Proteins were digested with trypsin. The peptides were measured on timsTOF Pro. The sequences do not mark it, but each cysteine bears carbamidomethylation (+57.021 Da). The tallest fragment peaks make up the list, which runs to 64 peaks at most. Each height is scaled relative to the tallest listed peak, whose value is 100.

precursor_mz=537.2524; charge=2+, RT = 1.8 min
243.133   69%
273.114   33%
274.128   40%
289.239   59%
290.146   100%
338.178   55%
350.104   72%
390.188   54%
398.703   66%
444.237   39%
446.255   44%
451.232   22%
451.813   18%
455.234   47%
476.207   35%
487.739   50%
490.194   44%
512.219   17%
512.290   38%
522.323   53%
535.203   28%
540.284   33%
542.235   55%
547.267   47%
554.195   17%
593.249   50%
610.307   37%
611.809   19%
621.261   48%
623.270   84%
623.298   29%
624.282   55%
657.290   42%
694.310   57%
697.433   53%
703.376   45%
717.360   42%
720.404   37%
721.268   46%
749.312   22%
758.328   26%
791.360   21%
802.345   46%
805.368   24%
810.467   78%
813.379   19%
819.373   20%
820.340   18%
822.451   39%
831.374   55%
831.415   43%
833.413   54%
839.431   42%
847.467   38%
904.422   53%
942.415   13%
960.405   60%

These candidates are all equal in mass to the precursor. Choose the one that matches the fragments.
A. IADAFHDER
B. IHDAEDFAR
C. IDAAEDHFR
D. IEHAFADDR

D. Ion types: b and y; matched: 1 for A, 1 for B, 1 for C and 8 for D.

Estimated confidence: 0.99
Assigned peaks: b2 at 243.13; y2-NH3 at 273.11; y2 at 290.15; b4 at 451.23; y4 at 476.21; y5 at 623.27; y6 at 694.31; y7-H2O at 813.38; y7 at 831.37; y8-H2O at 942.42; y8 at 960.41